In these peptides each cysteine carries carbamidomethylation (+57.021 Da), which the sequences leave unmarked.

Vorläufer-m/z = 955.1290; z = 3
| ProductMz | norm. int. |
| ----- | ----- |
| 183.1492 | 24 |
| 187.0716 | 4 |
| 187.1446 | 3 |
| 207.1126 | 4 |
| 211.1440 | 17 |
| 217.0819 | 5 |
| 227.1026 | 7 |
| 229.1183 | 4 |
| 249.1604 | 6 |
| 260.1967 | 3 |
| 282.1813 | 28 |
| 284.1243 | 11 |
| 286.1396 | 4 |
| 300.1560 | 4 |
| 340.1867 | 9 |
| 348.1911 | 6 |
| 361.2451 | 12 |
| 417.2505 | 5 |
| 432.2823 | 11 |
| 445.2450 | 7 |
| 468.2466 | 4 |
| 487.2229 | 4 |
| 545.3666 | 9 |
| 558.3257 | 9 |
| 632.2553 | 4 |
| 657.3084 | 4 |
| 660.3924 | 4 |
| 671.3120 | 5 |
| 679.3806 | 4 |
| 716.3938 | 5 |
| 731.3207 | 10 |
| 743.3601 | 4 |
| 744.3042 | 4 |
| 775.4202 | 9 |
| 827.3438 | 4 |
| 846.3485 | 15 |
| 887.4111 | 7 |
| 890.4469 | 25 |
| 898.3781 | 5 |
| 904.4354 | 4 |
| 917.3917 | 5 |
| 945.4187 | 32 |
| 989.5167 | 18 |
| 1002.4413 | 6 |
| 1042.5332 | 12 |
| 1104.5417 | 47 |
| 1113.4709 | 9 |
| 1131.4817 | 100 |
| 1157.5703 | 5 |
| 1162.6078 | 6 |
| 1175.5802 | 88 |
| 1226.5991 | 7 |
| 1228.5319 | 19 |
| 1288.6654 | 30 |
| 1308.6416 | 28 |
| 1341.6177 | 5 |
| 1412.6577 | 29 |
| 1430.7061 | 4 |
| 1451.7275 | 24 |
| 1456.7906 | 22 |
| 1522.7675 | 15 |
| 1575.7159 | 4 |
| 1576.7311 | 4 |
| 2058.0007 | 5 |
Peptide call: DEGSKDVDVGEPIAYIADVDDDLATIK [99%]
Mods: none; Chemical formula: C123H195N29O49; Calculated mass: 2862.3658 Da; Precursor mass error: -0.2 ppm; Share of listed intensity explained: 81%; Cleavages seen: 20 of 26; Taxon: Saccharomyces cerevisiae; Observed mass: 2862.365 Da; Order not fixed by the main ion series: D1-D6, I26-K27
Assigned peaks:
1131.4817 b11
1175.5802 y11
1104.5417 y10
945.4187 b9
1288.6654 y12
1412.6577 b14
282.1813 internal-PIA
890.4469 y8
1451.7275 y13
183.1492 internal-PI-CO
1228.5319 b12
989.5167 y9
211.1440 internal-PI
1522.7675 y14
846.3485 b8
361.2451 y3
284.1243 internal-GEP
432.2823 y4
731.3207 b7
775.4202 y7
340.1867 internal-EPI
558.3257 internal-PIAYI
545.3666 y5
1113.4709 b11-H2O
227.1026 internal-EP
445.2450 internal-PIAY
1002.4413 b10
348.1911 internal-IAY
1157.5703 y11-H2O
671.3120 b13++
217.0819 a2
1341.6177 b13
229.1183 internal-DL
632.2553 b6
1576.7311 b15 isotope
187.0716 internal-EG
300.1560 internal-IAD
1575.7159 b15
286.1396 internal-VGE
660.3924 y6
260.1967 y2

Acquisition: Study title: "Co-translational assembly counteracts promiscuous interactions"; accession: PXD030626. The sample was sourced from Saccharomyces cerevisiae. The sample: material: affinity pull-down eluate. Peptides were produced with trypsin as the protease. MS instrument: Orbitrap Fusion Lumos. Fragment peaks have been charge-reduced to 1+ wherever their charge could be determined.